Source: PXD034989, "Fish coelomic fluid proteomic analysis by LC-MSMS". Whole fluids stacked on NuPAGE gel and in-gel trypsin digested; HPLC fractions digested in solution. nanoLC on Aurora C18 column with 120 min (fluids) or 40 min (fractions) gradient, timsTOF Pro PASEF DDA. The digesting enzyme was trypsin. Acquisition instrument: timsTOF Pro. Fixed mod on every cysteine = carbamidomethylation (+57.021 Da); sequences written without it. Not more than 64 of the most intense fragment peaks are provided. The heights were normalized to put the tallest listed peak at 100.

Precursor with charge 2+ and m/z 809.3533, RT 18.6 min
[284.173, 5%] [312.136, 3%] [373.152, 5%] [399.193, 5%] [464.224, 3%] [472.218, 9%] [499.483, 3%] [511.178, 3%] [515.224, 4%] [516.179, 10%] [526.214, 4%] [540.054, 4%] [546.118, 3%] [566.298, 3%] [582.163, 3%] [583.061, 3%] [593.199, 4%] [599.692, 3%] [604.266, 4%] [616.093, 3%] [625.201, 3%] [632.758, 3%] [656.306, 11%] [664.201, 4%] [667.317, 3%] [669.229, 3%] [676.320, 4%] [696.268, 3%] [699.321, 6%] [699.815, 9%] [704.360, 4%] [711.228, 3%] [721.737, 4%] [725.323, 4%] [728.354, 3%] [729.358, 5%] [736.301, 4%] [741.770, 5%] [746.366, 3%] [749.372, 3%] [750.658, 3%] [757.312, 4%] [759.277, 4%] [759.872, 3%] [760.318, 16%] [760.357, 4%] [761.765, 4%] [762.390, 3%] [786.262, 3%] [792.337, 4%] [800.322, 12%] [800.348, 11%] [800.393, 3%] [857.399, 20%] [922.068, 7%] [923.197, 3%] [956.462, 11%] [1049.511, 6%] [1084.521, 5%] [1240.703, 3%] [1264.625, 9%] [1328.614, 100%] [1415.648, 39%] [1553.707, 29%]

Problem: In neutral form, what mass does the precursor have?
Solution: From (m/z − 1.00728) × 2 we get 1616.692 Da.

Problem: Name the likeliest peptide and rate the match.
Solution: SDSPM[+15.9949]QVETIDDHK
Conf.: near certain
Could also be: none

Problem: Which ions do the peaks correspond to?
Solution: [(284.173, "y2"), (373.152, "internal-PM[+15.9949]Q"), (399.193, "y3"), (472.218, "internal-PM[+15.9949]QV"), (516.179, "b5-H2O"), (656.306, "y11-NH3 2+"), (699.321, "y12-H2O 2+"), (699.815, "y12-NH3 2+"), (728.354, "y6"), (736.301, "b13 2+"), (800.348, "parent-H2O 2+"), (857.399, "y7"), (956.462, "y8"), (1084.521, "y9"), (1328.614, "y11"), (1415.648, "y12")]

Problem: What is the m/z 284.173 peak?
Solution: It is y2 at m/z 284.173: the last 2 residues (HK), charge 1+.

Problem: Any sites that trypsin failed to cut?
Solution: Zero missed sites.

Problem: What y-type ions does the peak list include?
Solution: y2, y3, y6, y7, y8, y9, y11 and y12.